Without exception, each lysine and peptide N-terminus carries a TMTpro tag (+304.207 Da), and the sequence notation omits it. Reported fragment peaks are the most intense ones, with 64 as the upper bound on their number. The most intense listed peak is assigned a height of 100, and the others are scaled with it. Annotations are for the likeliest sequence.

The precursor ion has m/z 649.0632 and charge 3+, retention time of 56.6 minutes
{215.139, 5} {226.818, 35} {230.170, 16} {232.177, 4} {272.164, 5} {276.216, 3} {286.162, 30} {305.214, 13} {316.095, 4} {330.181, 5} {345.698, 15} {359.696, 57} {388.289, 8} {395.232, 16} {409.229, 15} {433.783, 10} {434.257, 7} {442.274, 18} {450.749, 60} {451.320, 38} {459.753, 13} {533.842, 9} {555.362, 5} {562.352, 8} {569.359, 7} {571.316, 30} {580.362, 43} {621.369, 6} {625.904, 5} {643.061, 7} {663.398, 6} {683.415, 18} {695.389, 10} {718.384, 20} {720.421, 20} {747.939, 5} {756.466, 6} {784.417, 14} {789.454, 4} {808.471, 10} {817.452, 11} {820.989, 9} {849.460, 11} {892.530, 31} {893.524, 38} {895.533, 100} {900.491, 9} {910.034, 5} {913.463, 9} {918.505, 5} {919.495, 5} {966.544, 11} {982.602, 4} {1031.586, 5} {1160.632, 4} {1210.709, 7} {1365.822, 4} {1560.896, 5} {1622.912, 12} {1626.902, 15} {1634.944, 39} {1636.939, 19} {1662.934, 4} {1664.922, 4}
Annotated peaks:
mz,ion
451.320,y1 +K
580.362,y2 +E
695.389,y3 +D
808.471,y4 +L
966.544,y6 +SA
756.466,y8 2+ +KI
434.257,b1 +E
433.783,b2 2+ +K
533.842,b4 2+ +IS
569.359,b5 2+ +A
625.904,b6 2+ +L
1365.822,b7 +D
683.415,b7 2+
747.939,b8 2+ +E
562.352,y2-H2O
643.061,parent-H2O 3+
305.214,tag ion
Candidates, best first:
1. EKISALDEK (very high, 99%)
Mods: only the fixed ones | Precursor error: -1.8 ppm | Explained intensity: 22% | Measured neutral mass: 1944.168 Da
Further peaks fit a co-eluting peptide: HEFVTLEGM(ox)EK/3 at m/z 648.68, with b2 571.316, b3 718.384, y4 784.417, b4 817.452, y5 913.463, b5 918.505, b6 1031.586, b7 1160.632

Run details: Protein cleavage by trypsin. Instrument | Orbitrap Fusion Lumos.